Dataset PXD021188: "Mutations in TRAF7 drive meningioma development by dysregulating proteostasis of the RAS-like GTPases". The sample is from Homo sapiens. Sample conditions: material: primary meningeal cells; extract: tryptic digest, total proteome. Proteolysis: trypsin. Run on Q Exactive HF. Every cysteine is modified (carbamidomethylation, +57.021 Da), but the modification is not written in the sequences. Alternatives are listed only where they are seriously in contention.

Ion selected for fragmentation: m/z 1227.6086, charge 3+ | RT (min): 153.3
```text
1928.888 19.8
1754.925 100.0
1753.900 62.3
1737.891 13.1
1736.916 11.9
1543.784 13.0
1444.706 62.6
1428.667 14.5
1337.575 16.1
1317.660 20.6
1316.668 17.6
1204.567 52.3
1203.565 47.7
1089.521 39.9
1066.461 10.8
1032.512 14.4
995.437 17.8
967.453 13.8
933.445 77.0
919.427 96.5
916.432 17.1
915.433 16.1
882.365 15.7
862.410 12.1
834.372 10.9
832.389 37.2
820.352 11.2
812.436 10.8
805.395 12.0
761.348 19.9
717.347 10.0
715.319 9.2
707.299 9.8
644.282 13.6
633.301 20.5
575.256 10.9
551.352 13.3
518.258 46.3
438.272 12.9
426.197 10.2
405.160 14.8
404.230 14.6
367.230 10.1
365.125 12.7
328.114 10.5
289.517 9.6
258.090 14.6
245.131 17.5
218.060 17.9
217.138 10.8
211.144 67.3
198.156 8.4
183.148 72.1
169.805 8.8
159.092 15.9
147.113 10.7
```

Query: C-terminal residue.
Lysine (K)

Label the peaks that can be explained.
[(147.113, "y1 +K"), (404.230, "y3 +WA"), (633.301, "y5 +DN"), (761.348, "y6 +Q"), (832.389, "y7 +A"), (919.427, "y8 +S"), (1032.512, "y9 +L"), (1089.521, "y10 +G"), (1203.565, "y11 +N"), (1316.668, "y12 +L"), (1444.706, "y14 +GA"), (1543.784, "y15 +V"), (1753.900, "y17 +PL"), (245.131, "b2 +ML"), (862.410, "b8"), (933.445, "b9 +A"), (1337.575, "b12 +PCF"), (1736.916, "y17-NH3"), (1317.660, "y24-NH3++"), (915.433, "b9-H2O"), (916.432, "b9-NH3"), (217.138, "a2"), (183.148, "internal LP-CO"), (211.144, "internal LP"), (218.060, "internal GC"), (258.090, "internal PC"), (365.125, "internal GCF"), (367.230, "internal PLVG"), (405.160, "internal PCF"), (438.272, "internal PLVGA"), (551.352, "internal PLVGAL"), (159.092, "Imm-W"), (1204.567, "y11 13C")]

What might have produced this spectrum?
MLLDQGGFAPCFLGCFLPLVGALNGLSAQDNWAK (confident)

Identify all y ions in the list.
y1, y3, y5, y6, y7, y8, y9, y10, y11, y12, y14, y15 and y17.

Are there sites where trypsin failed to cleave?
Zero.

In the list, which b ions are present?
b2, b8, b9 and b12.

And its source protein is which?
Mitochondrial inner membrane protein Mpv17 (MPV17, P39210), residues 89 to 122.